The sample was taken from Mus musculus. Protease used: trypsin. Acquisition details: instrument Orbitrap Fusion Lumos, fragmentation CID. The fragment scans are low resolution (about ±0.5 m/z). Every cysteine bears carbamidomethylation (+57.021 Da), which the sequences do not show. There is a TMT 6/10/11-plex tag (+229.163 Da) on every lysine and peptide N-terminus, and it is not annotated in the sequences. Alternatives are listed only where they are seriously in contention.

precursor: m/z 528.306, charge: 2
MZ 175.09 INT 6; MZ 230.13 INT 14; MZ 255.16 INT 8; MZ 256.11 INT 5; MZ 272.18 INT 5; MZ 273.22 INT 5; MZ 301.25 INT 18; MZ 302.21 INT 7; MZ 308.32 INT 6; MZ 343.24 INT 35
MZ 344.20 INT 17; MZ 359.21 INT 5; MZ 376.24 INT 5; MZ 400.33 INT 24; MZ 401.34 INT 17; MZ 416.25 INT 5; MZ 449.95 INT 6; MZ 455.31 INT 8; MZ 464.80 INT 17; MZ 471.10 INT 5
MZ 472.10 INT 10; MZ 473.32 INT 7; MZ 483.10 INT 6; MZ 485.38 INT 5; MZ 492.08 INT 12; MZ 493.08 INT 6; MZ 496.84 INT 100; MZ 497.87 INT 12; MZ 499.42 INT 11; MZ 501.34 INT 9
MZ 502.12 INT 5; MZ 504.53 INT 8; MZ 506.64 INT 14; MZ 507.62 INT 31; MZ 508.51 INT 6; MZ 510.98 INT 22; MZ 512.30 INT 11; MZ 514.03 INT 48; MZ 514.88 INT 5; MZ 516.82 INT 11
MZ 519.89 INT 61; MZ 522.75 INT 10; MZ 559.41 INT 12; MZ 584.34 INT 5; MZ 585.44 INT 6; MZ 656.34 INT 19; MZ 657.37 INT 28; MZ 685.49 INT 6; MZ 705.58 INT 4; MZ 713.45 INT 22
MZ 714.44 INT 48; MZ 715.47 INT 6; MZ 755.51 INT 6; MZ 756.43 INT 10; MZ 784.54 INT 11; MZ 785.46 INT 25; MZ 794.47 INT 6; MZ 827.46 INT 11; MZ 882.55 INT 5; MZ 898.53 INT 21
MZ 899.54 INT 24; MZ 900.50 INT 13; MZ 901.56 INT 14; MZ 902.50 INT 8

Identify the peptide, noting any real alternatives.
AVPSEAPR, probability 0.99

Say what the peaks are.
175.09 [y1], 255.16 [y2-NH3], 272.18 [y2], 273.22 [a1], 301.25 [b1], 343.24 [y3], 400.33 [b2], 559.41 [y5], 584.34 [b4], 656.34 [y6], 685.49 [a5], 713.45 [b5], 755.51 [y7], 756.43 [a6], 784.54 [b6]

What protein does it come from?
Leucine zipper protein 1 (Luzp1, Q8R4U7), residues 809 to 816 (other genes whose proteins hold it: 1).

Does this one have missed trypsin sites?
No site was missed.